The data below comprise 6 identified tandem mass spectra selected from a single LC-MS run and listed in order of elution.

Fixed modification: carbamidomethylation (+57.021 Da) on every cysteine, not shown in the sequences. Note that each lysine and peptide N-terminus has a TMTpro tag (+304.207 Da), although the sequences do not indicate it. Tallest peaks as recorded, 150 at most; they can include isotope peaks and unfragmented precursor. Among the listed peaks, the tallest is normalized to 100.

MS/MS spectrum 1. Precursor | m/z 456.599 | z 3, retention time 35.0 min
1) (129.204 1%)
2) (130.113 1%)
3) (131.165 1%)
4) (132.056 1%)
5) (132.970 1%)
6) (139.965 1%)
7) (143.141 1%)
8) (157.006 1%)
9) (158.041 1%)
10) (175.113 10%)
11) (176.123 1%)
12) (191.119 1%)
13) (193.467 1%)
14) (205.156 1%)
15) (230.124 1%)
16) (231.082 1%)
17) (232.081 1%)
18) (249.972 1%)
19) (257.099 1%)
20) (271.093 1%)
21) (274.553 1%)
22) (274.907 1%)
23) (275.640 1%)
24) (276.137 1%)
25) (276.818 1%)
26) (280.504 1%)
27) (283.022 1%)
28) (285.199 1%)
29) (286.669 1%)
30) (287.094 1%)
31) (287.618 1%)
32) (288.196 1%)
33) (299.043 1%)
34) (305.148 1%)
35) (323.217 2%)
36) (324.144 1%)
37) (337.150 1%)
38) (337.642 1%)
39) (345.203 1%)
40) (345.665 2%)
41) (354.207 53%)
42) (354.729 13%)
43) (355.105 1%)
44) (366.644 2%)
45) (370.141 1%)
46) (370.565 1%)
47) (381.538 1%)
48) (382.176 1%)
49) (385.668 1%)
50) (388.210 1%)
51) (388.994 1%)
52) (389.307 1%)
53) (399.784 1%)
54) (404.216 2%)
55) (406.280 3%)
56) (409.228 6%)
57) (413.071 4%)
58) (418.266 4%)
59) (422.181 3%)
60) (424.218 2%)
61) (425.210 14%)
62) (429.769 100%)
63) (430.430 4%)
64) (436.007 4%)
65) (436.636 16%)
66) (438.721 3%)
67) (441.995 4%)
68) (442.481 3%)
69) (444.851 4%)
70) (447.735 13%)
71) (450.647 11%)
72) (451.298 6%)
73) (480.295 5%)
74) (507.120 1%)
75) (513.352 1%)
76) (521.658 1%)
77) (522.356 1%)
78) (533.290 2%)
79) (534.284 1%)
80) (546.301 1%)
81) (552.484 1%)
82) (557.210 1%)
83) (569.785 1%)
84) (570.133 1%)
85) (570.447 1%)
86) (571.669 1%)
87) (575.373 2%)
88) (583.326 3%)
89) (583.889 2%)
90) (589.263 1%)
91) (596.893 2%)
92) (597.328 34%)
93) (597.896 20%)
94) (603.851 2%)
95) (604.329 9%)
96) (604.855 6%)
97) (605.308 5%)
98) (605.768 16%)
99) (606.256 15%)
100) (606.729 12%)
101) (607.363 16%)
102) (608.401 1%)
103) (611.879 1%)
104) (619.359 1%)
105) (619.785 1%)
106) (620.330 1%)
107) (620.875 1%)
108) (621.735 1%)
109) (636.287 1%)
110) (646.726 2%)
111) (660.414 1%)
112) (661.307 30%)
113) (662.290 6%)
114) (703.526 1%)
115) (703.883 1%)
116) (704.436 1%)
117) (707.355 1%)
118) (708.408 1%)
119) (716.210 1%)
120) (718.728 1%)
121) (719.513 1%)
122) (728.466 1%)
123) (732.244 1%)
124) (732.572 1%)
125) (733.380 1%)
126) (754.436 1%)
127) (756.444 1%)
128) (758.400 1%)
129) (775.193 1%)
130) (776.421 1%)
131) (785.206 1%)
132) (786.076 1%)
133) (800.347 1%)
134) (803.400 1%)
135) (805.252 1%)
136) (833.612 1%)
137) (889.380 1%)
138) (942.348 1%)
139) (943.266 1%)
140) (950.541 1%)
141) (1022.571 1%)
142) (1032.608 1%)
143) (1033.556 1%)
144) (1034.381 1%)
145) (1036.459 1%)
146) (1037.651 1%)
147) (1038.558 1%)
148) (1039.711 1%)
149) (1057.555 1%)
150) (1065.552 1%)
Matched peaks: 175.113 is y1, 409.228 is y3, 354.207 is y6^2, 480.295 is b7^2, 597.328 is b9^2, 619.359 is y5-NH3, 438.721 is y8-NH3^2, 1038.558 is b8-H2O
Candidates:
- LGADAARPHR: fairly confident, 90%
Matched intensity: 21%; Backbone bonds with an ion: 3 of 9; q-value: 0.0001; Order not fixed by the main ion series: L1-D4, A5-R7, P8-H9

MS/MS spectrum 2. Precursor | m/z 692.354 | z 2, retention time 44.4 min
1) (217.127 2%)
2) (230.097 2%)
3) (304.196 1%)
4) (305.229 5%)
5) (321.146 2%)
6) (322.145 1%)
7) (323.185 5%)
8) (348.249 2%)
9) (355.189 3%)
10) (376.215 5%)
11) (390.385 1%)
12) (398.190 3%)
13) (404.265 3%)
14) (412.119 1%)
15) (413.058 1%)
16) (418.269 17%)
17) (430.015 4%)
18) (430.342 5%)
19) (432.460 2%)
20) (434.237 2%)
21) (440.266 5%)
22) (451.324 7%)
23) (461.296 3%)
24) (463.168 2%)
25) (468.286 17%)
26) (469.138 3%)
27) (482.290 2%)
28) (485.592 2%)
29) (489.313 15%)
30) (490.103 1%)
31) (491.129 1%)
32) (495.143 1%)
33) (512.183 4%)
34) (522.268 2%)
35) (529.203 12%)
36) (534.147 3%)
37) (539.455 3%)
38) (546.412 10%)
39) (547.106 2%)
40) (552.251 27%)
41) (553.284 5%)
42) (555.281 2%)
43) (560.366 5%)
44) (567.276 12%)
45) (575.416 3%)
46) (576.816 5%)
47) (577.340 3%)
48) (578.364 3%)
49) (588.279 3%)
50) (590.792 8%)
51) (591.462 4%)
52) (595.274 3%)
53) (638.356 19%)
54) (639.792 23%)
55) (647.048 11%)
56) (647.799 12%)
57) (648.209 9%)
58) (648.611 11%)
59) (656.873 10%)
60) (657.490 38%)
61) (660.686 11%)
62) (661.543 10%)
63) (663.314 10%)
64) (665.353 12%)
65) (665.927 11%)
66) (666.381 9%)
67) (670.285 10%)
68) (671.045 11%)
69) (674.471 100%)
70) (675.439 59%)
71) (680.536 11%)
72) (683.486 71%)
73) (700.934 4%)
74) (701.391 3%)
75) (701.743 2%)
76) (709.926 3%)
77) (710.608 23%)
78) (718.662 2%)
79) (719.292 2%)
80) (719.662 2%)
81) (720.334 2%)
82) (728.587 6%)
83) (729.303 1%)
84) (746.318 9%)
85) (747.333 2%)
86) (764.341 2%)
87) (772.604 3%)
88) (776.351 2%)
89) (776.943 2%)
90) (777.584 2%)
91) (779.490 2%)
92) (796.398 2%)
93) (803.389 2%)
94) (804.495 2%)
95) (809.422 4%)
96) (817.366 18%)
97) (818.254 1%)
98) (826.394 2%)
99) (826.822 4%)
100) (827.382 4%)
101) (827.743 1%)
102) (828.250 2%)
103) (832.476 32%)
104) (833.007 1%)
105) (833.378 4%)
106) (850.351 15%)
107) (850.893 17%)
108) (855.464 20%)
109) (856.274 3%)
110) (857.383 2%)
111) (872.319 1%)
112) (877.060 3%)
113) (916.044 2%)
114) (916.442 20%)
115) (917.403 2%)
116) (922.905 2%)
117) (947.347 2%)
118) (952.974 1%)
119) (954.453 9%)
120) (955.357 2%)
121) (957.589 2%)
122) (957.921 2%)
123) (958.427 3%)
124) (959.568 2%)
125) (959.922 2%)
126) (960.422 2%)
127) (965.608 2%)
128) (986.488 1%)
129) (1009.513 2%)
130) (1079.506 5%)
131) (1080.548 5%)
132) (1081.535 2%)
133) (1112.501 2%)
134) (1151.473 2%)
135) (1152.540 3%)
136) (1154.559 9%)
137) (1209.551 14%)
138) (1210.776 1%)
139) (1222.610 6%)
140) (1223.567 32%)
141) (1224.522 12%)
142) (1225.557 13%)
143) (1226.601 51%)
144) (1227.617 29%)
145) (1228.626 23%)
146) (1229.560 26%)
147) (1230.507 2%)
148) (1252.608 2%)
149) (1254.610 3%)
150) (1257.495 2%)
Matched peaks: 746.318 is y7, 817.366 is y8, 916.442 is y9, 468.286 is b1, 855.464 is b5, 1009.513 is b7, 1080.548 is b8, 1209.551 is b9, 729.303 is y7-NH3, 440.266 is a1, 747.333 is y7 13C, 1081.535 is b8 13C
Candidates:
- YVAGCPGAER: fairly confident, 90%
Matched intensity: 9%; Backbone bonds with an ion: 7 of 9; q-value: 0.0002; Order not fixed by the main ion series: G4-C5, P6-G7

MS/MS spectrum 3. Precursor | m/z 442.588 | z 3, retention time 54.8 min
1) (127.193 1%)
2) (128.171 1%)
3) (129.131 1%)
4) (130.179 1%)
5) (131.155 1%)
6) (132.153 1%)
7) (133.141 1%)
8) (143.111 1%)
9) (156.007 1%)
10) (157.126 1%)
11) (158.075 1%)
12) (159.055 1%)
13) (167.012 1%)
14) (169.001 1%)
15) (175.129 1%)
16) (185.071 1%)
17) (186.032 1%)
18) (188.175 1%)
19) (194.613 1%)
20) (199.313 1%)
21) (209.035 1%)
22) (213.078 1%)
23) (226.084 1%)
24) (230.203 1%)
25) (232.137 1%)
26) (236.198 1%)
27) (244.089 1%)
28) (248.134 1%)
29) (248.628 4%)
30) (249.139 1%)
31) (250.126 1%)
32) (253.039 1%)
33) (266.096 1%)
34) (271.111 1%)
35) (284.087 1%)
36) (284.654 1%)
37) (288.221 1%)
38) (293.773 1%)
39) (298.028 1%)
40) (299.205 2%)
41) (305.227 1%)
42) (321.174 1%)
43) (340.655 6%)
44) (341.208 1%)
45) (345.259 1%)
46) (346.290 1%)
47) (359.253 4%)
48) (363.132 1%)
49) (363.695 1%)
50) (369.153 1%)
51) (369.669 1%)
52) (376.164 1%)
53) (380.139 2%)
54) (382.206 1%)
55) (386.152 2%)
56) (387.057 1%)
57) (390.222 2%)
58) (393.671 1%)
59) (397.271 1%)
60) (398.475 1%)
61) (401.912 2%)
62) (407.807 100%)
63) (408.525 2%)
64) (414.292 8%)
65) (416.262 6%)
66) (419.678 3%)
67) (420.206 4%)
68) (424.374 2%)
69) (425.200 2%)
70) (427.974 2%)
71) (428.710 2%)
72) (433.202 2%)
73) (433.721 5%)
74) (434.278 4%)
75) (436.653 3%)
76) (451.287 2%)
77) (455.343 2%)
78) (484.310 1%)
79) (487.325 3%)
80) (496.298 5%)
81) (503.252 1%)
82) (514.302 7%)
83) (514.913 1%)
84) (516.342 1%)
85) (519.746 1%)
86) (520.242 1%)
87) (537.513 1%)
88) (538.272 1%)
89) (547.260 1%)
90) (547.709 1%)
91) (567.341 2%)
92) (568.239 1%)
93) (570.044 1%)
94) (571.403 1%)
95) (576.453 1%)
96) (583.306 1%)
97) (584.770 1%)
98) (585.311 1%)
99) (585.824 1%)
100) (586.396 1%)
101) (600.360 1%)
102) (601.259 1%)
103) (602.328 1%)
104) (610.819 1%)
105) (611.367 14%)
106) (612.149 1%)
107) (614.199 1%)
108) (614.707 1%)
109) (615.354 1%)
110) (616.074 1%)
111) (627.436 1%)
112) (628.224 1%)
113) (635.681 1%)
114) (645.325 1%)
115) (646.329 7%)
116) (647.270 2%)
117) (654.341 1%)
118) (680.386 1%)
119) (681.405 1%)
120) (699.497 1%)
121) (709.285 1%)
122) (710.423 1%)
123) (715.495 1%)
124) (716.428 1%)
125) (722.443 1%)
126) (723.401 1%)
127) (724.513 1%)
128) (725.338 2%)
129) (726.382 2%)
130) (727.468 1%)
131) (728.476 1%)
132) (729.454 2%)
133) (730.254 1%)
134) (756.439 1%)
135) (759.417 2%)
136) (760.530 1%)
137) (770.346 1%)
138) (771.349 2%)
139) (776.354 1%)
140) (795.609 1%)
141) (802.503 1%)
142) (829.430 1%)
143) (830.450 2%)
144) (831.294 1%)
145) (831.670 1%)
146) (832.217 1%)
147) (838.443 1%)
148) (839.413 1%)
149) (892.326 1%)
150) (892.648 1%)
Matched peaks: 359.253 is y3, 496.298 is y4, 567.341 is y5, 646.329 is b3, 759.417 is b4, 830.450 is b5, 129.131 is reporter, 132.153 is reporter, 133.141 is reporter
Candidates:
- EPDLAHAIR: fairly confident, 90%
Matched intensity: 8%; Backbone bonds with an ion: 4 of 8; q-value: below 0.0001; Order not fixed by the main ion series: E1-D3, A7-R9

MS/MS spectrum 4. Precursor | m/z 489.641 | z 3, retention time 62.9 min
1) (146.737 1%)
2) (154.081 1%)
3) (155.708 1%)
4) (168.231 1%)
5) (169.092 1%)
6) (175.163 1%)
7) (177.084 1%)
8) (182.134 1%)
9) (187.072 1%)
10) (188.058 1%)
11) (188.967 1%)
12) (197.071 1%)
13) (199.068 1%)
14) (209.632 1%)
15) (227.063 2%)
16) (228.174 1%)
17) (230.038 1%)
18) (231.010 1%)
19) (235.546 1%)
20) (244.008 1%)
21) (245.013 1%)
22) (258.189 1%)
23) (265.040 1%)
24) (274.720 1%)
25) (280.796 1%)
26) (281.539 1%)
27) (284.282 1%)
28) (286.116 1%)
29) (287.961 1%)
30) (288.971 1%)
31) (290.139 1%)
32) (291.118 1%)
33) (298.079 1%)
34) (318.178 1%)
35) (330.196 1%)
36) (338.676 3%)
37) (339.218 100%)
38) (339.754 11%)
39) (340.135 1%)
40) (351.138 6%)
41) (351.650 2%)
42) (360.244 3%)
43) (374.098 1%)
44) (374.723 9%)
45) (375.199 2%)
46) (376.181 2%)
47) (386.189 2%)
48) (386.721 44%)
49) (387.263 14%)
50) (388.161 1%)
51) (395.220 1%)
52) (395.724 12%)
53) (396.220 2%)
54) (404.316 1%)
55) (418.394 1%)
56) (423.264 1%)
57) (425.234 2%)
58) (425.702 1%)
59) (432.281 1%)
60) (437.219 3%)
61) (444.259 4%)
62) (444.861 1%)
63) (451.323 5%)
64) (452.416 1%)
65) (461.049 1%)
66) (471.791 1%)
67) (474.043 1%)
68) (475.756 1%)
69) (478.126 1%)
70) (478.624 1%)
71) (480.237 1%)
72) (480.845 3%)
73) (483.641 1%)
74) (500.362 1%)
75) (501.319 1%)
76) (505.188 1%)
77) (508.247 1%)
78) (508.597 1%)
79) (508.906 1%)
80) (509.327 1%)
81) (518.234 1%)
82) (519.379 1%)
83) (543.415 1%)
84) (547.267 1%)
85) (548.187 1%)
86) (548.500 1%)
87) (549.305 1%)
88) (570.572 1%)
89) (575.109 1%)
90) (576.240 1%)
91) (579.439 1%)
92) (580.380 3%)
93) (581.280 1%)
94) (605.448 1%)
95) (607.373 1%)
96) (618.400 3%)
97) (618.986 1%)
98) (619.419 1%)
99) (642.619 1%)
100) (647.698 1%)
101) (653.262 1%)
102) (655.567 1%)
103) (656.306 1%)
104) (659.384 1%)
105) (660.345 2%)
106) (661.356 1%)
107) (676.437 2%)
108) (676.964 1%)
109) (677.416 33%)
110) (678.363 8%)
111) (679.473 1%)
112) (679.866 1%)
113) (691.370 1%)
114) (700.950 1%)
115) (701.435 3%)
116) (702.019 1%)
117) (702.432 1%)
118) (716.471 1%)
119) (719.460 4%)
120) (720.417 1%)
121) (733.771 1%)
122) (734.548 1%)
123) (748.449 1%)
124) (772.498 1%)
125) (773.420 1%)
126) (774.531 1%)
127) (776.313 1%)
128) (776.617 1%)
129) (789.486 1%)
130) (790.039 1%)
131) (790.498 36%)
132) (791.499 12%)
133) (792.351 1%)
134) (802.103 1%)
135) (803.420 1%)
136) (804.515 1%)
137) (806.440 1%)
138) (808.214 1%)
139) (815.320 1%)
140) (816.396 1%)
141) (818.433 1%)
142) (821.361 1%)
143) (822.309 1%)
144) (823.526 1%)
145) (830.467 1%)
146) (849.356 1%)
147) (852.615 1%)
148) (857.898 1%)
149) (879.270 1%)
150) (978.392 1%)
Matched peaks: 451.323 is y1, 580.380 is y2, 677.416 is y3, 339.218 is y3^2, 748.449 is y4, 374.723 is y4^2, 618.400 is b3, 719.460 is b4, 790.498 is b5, 659.384 is y3-H2O, 330.196 is y3-H2O^2, 501.319 is b2-H2O, 701.435 is b4-H2O, 772.498 is b5-H2O, 483.641 is p-H2O^3, 702.432 is b4-H2O 13C, 791.499 is b5 13C
Candidates:
- LTVTAPEK: confident, 99%
Matched intensity: 56%; Backbone bonds with an ion: 5 of 7; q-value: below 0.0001; Order not fixed by the main ion series: L1-V3

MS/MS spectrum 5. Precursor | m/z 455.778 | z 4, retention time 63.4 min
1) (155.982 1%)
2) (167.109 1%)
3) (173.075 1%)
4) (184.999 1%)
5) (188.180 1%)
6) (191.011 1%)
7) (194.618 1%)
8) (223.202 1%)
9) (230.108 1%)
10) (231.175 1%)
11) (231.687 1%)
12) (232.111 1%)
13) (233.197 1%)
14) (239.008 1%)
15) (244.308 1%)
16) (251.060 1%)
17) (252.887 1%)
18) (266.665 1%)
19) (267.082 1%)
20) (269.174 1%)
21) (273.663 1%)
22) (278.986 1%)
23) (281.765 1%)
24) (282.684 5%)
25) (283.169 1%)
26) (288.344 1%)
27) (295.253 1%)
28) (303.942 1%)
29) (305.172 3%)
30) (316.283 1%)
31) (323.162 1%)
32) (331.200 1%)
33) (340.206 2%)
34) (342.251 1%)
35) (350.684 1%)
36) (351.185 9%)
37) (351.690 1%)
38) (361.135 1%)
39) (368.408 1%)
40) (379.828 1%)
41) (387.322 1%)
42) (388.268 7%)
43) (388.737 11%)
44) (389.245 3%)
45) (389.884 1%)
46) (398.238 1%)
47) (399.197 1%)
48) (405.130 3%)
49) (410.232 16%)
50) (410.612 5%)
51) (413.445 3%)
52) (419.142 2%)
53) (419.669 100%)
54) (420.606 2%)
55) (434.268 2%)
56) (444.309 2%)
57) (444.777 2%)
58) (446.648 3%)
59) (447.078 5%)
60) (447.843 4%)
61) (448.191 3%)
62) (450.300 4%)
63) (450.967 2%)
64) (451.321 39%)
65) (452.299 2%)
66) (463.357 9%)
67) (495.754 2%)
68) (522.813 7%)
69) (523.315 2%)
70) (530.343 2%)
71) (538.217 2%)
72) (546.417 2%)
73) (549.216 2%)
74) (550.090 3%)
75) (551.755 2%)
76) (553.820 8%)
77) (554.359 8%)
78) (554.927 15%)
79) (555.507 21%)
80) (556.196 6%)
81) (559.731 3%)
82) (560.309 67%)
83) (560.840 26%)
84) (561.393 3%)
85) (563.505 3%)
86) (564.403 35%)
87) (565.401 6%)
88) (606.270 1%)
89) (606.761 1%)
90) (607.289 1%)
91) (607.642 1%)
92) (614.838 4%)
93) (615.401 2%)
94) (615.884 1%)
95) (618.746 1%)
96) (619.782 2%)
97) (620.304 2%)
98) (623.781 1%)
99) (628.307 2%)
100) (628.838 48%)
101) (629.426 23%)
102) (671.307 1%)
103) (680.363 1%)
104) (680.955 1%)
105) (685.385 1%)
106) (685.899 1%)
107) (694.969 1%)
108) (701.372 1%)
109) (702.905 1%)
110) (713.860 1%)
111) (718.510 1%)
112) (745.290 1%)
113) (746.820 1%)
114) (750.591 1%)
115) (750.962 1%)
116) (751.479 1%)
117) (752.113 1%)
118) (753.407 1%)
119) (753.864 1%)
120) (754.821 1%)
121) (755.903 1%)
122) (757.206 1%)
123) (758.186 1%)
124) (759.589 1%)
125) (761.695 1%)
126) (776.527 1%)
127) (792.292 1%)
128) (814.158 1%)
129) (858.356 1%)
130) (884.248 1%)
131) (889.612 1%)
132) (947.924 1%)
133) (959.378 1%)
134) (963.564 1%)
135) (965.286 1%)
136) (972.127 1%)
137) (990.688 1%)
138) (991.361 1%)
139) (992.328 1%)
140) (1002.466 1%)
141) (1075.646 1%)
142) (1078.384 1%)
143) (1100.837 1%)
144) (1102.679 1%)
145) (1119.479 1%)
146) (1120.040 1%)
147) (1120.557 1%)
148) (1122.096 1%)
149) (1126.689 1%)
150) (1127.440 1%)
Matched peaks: 451.321 is y1, 564.403 is y2, 522.813 is y6^2, 680.363 is y9^2, 388.737 is b4^2, 560.309 is b7^2, 628.838 is b8^2, 685.385 is b9^2, 614.838 is y8-H2O^2, 546.417 is a2, 389.245 is b4^2 13C, 523.315 is y6^2 13C, 565.401 is y2 13C
Candidates:
- RISDLTEHLK: fairly confident, 90%
Matched intensity: 38%; Backbone bonds with an ion: 5 of 9; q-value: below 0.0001; Order not fixed by the main ion series: I2-D4, L5-E7

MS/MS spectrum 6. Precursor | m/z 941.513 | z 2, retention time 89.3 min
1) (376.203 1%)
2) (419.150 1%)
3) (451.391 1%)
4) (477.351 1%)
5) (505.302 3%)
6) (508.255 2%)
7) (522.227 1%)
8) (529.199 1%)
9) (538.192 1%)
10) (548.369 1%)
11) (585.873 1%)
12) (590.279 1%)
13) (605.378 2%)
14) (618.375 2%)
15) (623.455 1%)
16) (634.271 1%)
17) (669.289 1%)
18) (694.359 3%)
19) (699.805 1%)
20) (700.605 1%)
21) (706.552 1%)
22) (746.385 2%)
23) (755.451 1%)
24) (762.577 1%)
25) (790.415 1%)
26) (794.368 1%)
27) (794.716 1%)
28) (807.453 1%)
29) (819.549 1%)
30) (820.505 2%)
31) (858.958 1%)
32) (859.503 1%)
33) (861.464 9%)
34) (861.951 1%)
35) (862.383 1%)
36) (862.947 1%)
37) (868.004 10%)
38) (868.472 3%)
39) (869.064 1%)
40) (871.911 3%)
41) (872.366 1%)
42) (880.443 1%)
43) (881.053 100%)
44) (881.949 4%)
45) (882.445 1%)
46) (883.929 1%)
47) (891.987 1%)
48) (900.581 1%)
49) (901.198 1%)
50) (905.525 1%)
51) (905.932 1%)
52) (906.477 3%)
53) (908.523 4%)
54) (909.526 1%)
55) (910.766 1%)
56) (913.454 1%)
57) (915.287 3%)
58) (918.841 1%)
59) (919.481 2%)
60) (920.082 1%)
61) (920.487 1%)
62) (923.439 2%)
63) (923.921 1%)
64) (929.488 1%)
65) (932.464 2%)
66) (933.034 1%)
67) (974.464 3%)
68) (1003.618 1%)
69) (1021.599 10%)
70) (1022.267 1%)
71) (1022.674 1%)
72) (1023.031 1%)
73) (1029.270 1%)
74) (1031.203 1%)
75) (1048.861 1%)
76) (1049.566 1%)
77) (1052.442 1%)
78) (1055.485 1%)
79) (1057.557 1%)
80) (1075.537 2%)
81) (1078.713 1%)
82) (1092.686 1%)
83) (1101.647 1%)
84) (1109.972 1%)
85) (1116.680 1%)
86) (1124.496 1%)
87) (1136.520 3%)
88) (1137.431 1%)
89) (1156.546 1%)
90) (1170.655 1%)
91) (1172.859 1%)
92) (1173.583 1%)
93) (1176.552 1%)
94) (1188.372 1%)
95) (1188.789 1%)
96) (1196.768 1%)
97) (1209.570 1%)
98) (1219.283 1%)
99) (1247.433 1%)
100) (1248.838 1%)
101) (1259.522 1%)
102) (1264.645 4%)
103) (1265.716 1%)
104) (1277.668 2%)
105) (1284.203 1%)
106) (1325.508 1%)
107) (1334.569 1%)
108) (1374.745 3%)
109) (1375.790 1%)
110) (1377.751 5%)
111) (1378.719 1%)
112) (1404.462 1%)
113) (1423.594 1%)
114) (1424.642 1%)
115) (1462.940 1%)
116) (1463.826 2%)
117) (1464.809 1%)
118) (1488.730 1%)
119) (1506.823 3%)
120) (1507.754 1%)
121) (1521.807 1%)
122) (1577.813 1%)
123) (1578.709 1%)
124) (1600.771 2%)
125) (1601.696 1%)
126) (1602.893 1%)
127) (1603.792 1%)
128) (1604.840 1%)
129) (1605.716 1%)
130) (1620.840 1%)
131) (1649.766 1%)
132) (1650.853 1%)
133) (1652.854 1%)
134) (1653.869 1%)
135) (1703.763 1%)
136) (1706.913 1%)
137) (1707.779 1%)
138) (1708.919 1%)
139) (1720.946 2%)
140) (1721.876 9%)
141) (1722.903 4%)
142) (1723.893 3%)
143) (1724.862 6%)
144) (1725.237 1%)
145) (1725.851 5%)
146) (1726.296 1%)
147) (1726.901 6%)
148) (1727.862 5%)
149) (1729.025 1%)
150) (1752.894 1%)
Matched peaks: 694.359 is y6, 807.453 is y7, 908.523 is y8, 1021.599 is y9, 1264.645 is y11, 1377.751 is y12, 1506.823 is y13, 505.302 is b2, 618.375 is b3, 861.464 is b5, 1374.745 is b10, 1521.807 is b11, 1620.840 is b12, 790.415 is y7-NH3, 1488.730 is y13-H2O, 1057.557 is b7-H2O, 1170.655 is b8-H2O, 1602.893 is b12-H2O, 933.034 is p-NH3^2, 909.526 is y8 13C
Candidates:
- AELQDITLGEFVSR: fairly confident, 90%
Matched intensity: 17%; Backbone bonds with an ion: 10 of 13; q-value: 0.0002; Order not fixed by the main ion series: Q4-D5, G9-E10, S13-R14

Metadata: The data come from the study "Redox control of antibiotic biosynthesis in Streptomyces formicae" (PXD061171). Sample species: Streptomyces formicae. Conditions of this sample: material: whole-cell biomass; medium: SFM agar; time: 5 days growth. Cleaved with trypsin. Instrument: Orbitrap Eclipse; fragmentation: CID.